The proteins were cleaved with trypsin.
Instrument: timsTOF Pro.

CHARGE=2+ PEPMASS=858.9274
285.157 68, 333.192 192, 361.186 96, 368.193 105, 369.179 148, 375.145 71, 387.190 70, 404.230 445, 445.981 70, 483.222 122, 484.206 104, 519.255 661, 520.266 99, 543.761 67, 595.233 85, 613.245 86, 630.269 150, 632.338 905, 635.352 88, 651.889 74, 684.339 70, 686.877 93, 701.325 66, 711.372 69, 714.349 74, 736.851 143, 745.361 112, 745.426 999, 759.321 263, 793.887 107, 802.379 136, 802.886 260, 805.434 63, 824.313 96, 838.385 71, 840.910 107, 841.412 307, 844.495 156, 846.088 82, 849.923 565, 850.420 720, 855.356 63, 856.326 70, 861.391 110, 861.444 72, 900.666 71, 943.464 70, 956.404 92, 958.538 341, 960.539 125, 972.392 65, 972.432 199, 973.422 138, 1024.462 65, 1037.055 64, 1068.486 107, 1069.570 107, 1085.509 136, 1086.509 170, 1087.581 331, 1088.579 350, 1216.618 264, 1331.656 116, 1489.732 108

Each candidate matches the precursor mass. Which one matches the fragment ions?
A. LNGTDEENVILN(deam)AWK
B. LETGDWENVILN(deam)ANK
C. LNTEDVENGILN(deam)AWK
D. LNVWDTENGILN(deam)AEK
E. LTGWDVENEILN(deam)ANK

A
Matching b and y ions: 18 for A, 1 for B, 10 for C, 4 for D and 1 for E.

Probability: 99%
Annotated peaks:
  333.192 y_2
  404.230 y_3
  519.255 y_4
  632.338 y_5
  745.426 y_6
  844.495 y_7
  958.538 y_8
  1087.581 y_9
  1216.618 y_10
  1331.656 y_11
  1489.732 y_13
  745.361 y_13 2+
  802.379 y_14 2+
  285.157 b_3
  630.269 b_6
  759.321 b_7
  972.432 b_9
  1085.509 b_10
  1069.570 y_9-H2O
  736.851 y_13-NH3 2+
  368.193 b_4-H2O
  369.179 b_4-NH3
  483.222 b_5-H2O
  484.206 b_5-NH3
  613.245 b_6-NH3
  855.356 b_8-H2O
  856.326 b_8-NH3
  1068.486 b_10-NH3
  849.923 precursor-H2O 2+
  850.420 precursor-NH3 2+
  802.886 y_14 2+ 13C
  1086.509 b_10 13C
  1088.579 y_9 13C